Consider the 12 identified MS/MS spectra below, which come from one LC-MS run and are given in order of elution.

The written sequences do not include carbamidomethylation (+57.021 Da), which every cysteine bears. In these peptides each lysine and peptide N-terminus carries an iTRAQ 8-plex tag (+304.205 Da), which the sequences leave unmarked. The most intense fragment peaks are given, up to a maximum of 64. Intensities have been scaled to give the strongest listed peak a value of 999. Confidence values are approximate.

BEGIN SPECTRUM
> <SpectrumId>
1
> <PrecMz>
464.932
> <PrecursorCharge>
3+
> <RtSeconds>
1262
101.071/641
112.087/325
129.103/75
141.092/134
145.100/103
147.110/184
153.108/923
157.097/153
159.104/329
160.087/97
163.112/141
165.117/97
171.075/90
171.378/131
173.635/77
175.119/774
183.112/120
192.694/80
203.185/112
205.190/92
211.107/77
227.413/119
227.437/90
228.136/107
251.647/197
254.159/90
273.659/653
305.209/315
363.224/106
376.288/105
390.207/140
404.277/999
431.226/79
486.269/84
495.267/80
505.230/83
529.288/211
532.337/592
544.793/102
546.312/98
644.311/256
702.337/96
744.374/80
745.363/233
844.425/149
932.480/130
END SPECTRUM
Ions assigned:
- y1, 175.119
- y4, 546.312
- y4++, 273.659
- y7++, 431.226
- y8++, 495.267
- b1, 404.277
- b2, 532.337
- y4-NH3, 529.288
- y5-NH3, 644.311
- y6-H2O, 744.374
- y6-NH3, 745.363
- y7-NH3, 844.425
- a1, 376.288
- int(QV), 228.136
- imm. Q, 101.071
- imm. R-NH3, 112.087
Sequence: VQVTDTNRR
P(correct): 95%
Other contenders: none close
Explained intensity: 54%; Backbone bonds with an ion: 4 of 8; Source protein: Exocyst complex component (EXOC6, A0A452E8Y3); Location: 92-100; Order taken from the database: V3-D5, T6-R8

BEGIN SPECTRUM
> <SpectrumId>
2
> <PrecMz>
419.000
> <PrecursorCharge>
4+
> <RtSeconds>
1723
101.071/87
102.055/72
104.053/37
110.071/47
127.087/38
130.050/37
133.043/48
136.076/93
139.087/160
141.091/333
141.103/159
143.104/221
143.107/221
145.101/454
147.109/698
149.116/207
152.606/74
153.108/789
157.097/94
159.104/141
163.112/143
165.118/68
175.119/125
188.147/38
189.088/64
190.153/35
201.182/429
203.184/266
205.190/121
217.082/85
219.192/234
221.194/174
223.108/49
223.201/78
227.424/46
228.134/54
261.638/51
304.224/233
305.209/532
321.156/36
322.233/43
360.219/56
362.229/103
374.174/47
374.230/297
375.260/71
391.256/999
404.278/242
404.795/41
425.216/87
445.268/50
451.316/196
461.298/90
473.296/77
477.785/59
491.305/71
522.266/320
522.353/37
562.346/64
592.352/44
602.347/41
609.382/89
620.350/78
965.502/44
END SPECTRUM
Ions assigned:
- y1, 175.119
- y3, 425.216
- y4, 522.266
- y4++, 261.638
- y5++, 477.785
- b1, 404.278
- b2, 491.305
- b3, 620.350
- y2-NH3, 321.156
- b2-H2O, 473.296
- b3-H2O, 602.347
- a3, 592.352
- imm. E, 102.055
- imm. Y, 136.076
Sequence: VSEVKPSYR
P(correct): 90%
Other contenders: none close
Explained intensity: 14%; Backbone bonds with an ion: 7 of 8; Source protein: Purine rich element binding protein B (PURB, A0A452E7Q9); Location: 244-252; Order taken from the database: S7-Y8

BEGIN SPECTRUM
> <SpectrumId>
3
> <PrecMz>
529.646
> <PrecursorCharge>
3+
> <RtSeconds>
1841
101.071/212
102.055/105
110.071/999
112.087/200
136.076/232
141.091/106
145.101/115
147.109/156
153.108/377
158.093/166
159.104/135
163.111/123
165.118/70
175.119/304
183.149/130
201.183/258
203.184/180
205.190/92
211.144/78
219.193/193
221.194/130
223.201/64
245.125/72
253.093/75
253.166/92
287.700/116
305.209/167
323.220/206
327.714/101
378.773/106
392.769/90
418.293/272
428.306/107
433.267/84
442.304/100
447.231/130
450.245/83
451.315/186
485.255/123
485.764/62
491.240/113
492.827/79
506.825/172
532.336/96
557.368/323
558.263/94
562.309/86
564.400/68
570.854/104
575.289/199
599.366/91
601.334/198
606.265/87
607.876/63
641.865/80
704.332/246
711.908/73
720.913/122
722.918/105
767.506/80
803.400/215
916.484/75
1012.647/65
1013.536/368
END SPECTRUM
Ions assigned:
- y1, 175.119
- y4, 447.231
- y5, 575.289
- y6, 704.332
- y7, 803.400
- y8, 916.484
- y9, 1013.536
- b1, 418.293
- b2++, 287.700
- b4++, 392.769
- b5++, 442.304
- b6, 1012.647
- b6++, 506.825
- b7++, 570.854
- b8++, 599.366
- y1-NH3, 158.093
- y2-NH3, 245.125
- y5-NH3, 558.263
- b2-NH3, 557.368
- b3-NH3++, 327.714
- b4-NH3, 767.506
- imm. Q, 101.071
- imm. E, 102.055
- imm. R-NH3, 112.087
Sequence: LRPLVEQGQSR
P(correct): 99%
Other contenders: none close
Explained intensity: 40%; Backbone bonds with an ion: 9 of 10; Order taken from the database: Q9-S10

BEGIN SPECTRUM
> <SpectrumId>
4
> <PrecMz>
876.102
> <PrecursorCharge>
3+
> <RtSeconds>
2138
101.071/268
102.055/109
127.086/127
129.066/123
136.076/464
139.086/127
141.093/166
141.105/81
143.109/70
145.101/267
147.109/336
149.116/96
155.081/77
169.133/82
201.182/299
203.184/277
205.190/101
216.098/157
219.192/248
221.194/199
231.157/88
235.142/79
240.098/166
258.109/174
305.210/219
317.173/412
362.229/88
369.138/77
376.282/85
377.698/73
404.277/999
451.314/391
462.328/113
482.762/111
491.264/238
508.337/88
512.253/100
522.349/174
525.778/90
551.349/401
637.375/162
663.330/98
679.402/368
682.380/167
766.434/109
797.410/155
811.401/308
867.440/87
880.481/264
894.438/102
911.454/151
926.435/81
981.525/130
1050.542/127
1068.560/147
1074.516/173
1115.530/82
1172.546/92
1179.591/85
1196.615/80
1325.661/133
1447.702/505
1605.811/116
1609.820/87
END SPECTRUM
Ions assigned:
- y1, 451.314
- y2, 522.349
- y3, 682.380
- y4, 797.410
- y5, 911.454
- y6, 1074.516
- b1, 404.277
- b2, 551.349
- b3, 679.402
- b4, 766.434
- b5, 880.481
- b6, 981.525
- b7, 1068.560
- b8, 1196.615
- b9, 1325.661
- y5-NH3, 894.438
- b7-H2O, 1050.542
- b8-NH3, 1179.591
- a1, 376.282
- int(QS), 216.098
- int(QE-H2O), 240.098
- int(QE), 258.109
- imm. Q, 101.071
- imm. E, 102.055
- imm. Y, 136.076
- cleaved tag, 305.210
Sequence: VFQSNTSQEQVYNDCAK
P(correct): 99%
Other contenders: none close
Explained intensity: 50%; Backbone bonds with an ion: 15 of 16; Order taken from the database: Q10-V11

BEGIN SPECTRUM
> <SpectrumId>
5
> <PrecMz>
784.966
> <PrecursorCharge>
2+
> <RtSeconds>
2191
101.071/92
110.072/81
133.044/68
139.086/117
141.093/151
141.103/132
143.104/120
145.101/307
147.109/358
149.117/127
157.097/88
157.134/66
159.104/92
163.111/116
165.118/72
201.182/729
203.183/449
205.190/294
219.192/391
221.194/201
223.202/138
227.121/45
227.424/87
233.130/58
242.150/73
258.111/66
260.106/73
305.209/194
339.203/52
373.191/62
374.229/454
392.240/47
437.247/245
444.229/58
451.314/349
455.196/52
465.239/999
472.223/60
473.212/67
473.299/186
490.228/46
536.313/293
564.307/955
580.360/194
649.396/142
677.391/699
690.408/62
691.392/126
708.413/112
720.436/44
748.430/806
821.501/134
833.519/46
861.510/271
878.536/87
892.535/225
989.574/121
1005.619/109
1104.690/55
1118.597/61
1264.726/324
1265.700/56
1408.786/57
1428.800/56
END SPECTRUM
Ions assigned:
- y1, 451.314
- y2, 580.360
- y3, 708.413
- y4, 821.501
- y5, 892.535
- y6, 1005.619
- y7, 1104.690
- b1, 465.239
- b2, 564.307
- b3, 677.391
- b4, 748.430
- b5, 861.510
- b6, 989.574
- b7, 1118.597
- y3-H2O, 690.408
- y3-NH3, 691.392
- a1, 437.247
- a2, 536.313
- a3, 649.396
- a4, 720.436
- a5, 833.519
- int(LQ), 242.150
- imm. Q, 101.071
- imm. C(cam), 133.044
- cleaved tag, 305.209
Sequence: CVIALQEK
P(correct): 99%
Other contenders: none close
Explained intensity: 52%; Backbone bonds with an ion: 7 of 7; Order taken from the database: none

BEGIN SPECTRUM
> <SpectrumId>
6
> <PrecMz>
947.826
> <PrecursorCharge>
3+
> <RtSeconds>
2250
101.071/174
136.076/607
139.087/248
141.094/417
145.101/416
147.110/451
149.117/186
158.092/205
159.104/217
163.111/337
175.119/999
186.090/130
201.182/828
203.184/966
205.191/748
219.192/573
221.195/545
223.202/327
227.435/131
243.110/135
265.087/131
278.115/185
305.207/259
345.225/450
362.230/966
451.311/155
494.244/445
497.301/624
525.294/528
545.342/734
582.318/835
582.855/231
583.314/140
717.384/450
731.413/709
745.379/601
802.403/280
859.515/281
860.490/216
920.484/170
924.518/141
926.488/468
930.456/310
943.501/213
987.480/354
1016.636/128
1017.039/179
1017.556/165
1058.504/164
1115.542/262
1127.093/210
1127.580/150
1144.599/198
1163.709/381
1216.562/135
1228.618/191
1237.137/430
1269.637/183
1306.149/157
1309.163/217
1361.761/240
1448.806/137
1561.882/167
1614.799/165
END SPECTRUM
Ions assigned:
- y1, 175.119
- y3, 345.225
- y5, 545.342
- y7, 731.413
- y8, 1163.709
- b1, 362.230
- b2, 525.294
- b3, 582.318
- b4, 745.379
- b5, 802.403
- b6, 930.456
- b7, 987.480
- b8, 1058.504
- b9, 1115.542
- y1-NH3, 158.092
- y10-CH4SO, 1361.761
- y11-CH4SO, 1448.806
- y12-CH4SO, 1561.882
- a2, 497.301
- a4, 717.384
- p-CH4SO+++, 926.488
- int(GQG), 243.110
- int(GYG), 278.115
- imm. Q, 101.071
- imm. Y, 136.076
Sequence: GYGYGQGAGTLSM[Oxidation]DKGESLGIR
P(correct): 99%
Other contenders: none close
Explained intensity: 49%; Backbone bonds with an ion: 14 of 21; Source protein: Cysteine and glycine-rich protein 1 (CSRP1, A0A8C2R4C2); Location: 117-138; Order taken from the database: T10-D14, G16-E17, S18-L19, G20-I21

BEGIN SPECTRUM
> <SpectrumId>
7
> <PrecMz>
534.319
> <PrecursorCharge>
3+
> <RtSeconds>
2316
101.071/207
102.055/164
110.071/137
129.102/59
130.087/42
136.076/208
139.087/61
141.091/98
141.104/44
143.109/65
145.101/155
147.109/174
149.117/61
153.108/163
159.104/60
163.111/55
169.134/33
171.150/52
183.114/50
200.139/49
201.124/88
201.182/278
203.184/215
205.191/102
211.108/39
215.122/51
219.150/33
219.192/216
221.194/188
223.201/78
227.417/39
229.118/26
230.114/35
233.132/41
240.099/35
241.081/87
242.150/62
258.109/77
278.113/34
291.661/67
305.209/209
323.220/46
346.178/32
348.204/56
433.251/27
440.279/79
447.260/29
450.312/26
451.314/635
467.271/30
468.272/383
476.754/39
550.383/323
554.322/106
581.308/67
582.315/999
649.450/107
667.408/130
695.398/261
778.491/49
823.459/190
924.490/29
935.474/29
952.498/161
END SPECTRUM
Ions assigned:
- y1, 451.314
- y2, 550.383
- y3, 649.450
- y4, 778.491
- b1, 468.272
- b2, 582.315
- b3, 695.398
- b4, 823.459
- b5, 952.498
- b5-NH3, 935.474
- a1, 440.279
- a2, 554.322
- a3, 667.408
- int(EV-CO), 201.124
- int(EV-H2O), 211.108
- int(EV), 229.118
- int(LQ), 242.150
- imm. Q, 101.071
- imm. E, 102.055
- imm. Y, 136.076
- cleaved tag, 305.209
Sequence: YNLQEVVK
P(correct): 99%
Other contenders: none close
Explained intensity: 57%; Backbone bonds with an ion: 7 of 7; Order taken from the database: none

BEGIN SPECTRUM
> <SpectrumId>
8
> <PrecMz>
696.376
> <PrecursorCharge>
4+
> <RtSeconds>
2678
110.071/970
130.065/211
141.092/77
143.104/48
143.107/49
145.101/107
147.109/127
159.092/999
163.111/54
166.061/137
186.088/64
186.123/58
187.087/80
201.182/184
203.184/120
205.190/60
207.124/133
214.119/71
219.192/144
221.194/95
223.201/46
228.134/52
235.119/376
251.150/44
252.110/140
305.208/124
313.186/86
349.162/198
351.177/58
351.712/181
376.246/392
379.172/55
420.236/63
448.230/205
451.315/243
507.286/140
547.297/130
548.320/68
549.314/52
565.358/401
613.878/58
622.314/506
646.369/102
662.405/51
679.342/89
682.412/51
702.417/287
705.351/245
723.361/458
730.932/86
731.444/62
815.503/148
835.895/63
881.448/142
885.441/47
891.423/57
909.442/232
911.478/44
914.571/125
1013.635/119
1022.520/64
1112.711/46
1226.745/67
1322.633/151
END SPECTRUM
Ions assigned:
- y1, 451.315
- y2, 565.358
- y3, 702.417
- y3++, 351.712
- y4, 815.503
- y5, 914.571
- y6, 1013.635
- y7, 1112.711
- y8, 1226.745
- y8++, 613.878
- y9++, 682.412
- y10++, 730.932
- b1, 376.246
- b2, 507.286
- b3, 622.314
- b4, 723.361
- b5, 909.442
- b6, 1022.520
- b9, 1322.633
- b12++, 835.895
- b13++, 885.441
- b4-H2O, 705.351
- b5-H2O, 891.423
- a5, 881.448
- int(NA), 186.088
- int(NV-CO), 186.123
- int(PH-CO), 207.124
- int(NV), 214.119
- int(LN), 228.134
- int(PH), 235.119
- int(LH), 251.150
- int(HN), 252.110
- int(NVV), 313.186
- int(PHN), 349.162
- int(HNV), 351.177
- int(PHNV), 448.230
- int(PHNVV), 547.297
- int(PHNVVV), 646.369
- imm. H, 110.071
- imm. W, 159.092
Sequence: AMDTWLNADPHNVVVLHNK
P(correct): 99%
Other contenders: none close
Explained intensity: 79%; Backbone bonds with an ion: 16 of 18; Source protein: Tensin 1 (TNS1, A0A452EMM8); Location: 96-114; Order taken from the database: N7-D9

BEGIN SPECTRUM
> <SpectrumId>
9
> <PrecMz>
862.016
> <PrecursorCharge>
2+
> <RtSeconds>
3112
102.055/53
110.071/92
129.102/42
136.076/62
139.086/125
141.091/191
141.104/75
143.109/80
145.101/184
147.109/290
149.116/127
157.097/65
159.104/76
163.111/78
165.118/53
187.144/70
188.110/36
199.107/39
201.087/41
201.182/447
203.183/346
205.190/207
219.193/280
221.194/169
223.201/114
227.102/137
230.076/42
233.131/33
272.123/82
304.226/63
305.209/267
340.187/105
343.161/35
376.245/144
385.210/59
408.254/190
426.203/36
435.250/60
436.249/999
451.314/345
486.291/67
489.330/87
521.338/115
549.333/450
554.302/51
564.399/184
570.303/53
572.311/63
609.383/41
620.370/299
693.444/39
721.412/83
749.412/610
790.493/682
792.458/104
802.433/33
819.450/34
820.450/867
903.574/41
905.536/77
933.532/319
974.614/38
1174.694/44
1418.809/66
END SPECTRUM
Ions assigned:
- y1, 451.314
- y2, 564.399
- y3, 693.444
- y4, 790.493
- y5, 903.574
- y6, 974.614
- y8, 1174.694
- b1, 436.249
- b2, 549.333
- b3, 620.370
- b4, 749.412
- b5, 820.450
- b6, 933.532
- b5-H2O, 802.433
- a1, 408.254
- a2, 521.338
- a4, 721.412
- a5, 792.458
- a6, 905.536
- int(PE-CO), 199.107
- int(AE), 201.087
- int(PE), 227.102
- int(AEA), 272.123
- int(IPE), 340.187
- imm. E, 102.055
- cleaved tag, 305.209
Sequence: MIAEAIPELK
P(correct): 99%
Other contenders: none close
Explained intensity: 60%; Backbone bonds with an ion: 9 of 9; Source protein: Malate dehydrogenase (MDH2, A0A8C2S6Z1); Location: 323-332; Order taken from the database: none

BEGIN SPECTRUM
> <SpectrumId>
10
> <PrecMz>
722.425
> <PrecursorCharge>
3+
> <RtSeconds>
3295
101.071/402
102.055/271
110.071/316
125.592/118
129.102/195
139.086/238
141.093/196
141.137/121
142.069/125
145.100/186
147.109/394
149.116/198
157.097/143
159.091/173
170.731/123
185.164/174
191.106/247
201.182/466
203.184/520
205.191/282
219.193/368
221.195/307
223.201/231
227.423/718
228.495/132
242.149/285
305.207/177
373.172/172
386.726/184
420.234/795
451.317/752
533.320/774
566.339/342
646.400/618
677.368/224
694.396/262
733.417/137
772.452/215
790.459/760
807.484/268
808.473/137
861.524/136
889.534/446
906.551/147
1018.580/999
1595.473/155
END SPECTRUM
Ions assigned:
- y1, 451.317
- y2, 566.339
- y3, 694.396
- y4, 807.484
- y5, 906.551
- b1, 420.234
- b2, 533.320
- b3, 646.400
- b5, 790.459
- b6, 889.534
- b7, 1018.580
- y3-NH3, 677.368
- y12-NH3++, 808.473
- b5-H2O, 772.452
- int(GV-CO), 129.102
- int(GV), 157.097
- int(LQ), 242.149
- int(SGVE), 373.172
- imm. Q, 101.071
- imm. E, 102.055
Sequence: DIISGVELQVLQDK
P(correct): 99%
Other contenders: none close
Explained intensity: 56%; Backbone bonds with an ion: 11 of 13; Order taken from the database: S4-G5, L8-Q9

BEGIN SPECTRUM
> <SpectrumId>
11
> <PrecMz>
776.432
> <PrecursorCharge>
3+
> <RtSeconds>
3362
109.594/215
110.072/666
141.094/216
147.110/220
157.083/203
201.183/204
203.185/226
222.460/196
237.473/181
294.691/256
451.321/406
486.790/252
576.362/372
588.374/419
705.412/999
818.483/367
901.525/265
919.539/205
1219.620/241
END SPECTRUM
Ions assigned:
- y1, 451.321
- y2, 588.374
- y2++, 294.691
- b3, 576.362
- b4, 705.412
- b5, 818.483
- b6, 919.539
- b6-H2O, 901.525
- b9-H2O, 1219.620
- imm. H, 110.072
Sequence: SLAELTACSIELFHK
P(correct): 90%
Other contenders: none close
Explained intensity: 69%; Backbone bonds with an ion: 6 of 14; Source protein: Family with sequence similarity 114 member A2 (FAM114A2, A0A452DP21); Location: 387-401; Order taken from the database: S1-A3, A7-F13

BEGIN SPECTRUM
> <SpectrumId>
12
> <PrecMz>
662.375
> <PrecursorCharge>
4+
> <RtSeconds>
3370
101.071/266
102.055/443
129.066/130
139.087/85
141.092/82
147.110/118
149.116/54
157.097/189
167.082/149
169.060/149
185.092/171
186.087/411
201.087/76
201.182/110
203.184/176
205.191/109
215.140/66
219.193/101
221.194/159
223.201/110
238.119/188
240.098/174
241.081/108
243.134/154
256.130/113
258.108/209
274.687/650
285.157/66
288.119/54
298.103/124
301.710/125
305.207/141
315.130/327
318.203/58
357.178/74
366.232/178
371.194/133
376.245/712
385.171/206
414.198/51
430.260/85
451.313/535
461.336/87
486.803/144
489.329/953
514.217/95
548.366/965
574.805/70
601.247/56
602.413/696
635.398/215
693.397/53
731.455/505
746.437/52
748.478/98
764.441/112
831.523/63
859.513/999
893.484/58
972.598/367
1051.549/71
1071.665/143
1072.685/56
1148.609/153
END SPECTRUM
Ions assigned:
- y1, 451.313
- y2, 548.366
- y2++, 274.687
- y3, 635.398
- y3++, 318.203
- y4, 764.441
- y5, 893.484
- y7, 1051.549
- y8, 1148.609
- y8++, 574.805
- b1, 376.245
- b2, 489.329
- b3, 602.413
- b4, 731.455
- b5, 859.513
- b6, 972.598
- b7, 1071.665
- y4-H2O, 746.437
- a2, 461.336
- a5, 831.523
- int(VG), 157.097
- int(PS-H2O), 167.082
- int(PS), 185.092
- int(GQ), 186.087
- int(AE), 201.087
- int(PSA-H2O), 238.119
- int(EQ-H2O), 240.098
- int(LE), 243.134
- int(PSA), 256.130
- int(EQ), 258.108
- int(SAE), 288.119
- int(GQE), 315.130
- int(PSAE), 385.171
- int(VGQE), 414.198
- imm. Q, 101.071
- imm. E, 102.055
Sequence: AILEQLVGQELPSAEESPK
P(correct): 99%
Other contenders: none close
Explained intensity: 78%; Backbone bonds with an ion: 14 of 18; Source protein: Nuclear autoantigenic sperm protein (NASP, A0A452EKY6); Location: 304-322; Order taken from the database: G8-L11, S13-A14

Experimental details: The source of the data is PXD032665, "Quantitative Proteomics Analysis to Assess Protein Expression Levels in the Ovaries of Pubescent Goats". Origin (species): Capra hircus. Recorded for this sample: strain: Anhui white goat; material: ovary; itraq mix: prepubertal and pubertal ovaries. The proteins had been digested by trypsin. These spectra were measured on Q Exactive HF.